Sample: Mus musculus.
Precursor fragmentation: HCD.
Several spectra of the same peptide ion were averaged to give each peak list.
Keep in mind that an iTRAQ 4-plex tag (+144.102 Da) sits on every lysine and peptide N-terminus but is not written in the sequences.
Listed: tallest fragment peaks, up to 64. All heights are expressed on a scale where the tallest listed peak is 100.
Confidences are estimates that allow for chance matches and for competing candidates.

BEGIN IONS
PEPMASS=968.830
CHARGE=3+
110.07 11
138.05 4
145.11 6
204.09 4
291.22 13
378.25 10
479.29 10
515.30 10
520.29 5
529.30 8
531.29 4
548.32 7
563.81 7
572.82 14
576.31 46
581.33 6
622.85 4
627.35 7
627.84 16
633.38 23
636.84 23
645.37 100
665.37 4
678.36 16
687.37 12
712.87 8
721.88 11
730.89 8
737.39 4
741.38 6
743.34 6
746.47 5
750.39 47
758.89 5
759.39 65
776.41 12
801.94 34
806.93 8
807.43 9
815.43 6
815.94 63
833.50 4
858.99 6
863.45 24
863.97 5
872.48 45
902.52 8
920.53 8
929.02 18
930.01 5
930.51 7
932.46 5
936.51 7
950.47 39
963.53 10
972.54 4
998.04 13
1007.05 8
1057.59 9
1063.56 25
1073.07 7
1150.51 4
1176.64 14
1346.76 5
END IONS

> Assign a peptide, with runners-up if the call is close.
KTDLSSHSQTSGILLSSMPS(ph)TSK
How sure: 98%

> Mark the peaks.
291.22 is y1, 378.25 is y2, 479.29 is y3, 743.34 is y5, 633.38 is b3, 746.47 is b4, 833.50 is b5, 920.53 is b6, 1057.59 is b7, 529.30 is b7 2+, 572.82 is b8 2+, 636.84 is b9 2+, 687.37 is b10 2+, 730.89 is b11 2+, 759.39 is b12 2+, 815.94 is b13 2+, 872.48 is b14 2+, 929.02 is b15 2+, 972.54 is b16 2+, 548.32 is y4-H3PO4, 645.37 is y5-H3PO4, 776.41 is y6-H3PO4, 863.45 is y7-H3PO4, 950.47 is y8-H3PO4, 1063.56 is y9-H3PO4, 1176.64 is y10-H3PO4, 902.52 is b6-H2O, 520.29 is b7-H2O 2+, 563.81 is b8-H2O 2+, 627.84 is b9-H2O 2+, 678.36 is b10-H2O 2+, 721.88 is b11-H2O 2+, 750.39 is b12-H2O 2+, 806.93 is b13-H2O 2+, 807.43 is b13-NH3 2+, 863.97 is b14-NH3 2+, 963.53 is b16-H2O 2+, 1007.05 is b17-H2O 2+, 1073.07 is b18-NH3 2+, 110.07 is H immonium, 145.11 is tag ion

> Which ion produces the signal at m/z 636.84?
The ion b9 2+ gives the peak at m/z 636.84; it corresponds to the first 9 residues (KTDLSSHSQ), charge 2+.

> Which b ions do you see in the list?
b3, b4, b5, b6, b7, b8, b9, b10, b11, b12, b13, b14, b15 and b16.

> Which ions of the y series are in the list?
y1, y2, y3 and y5.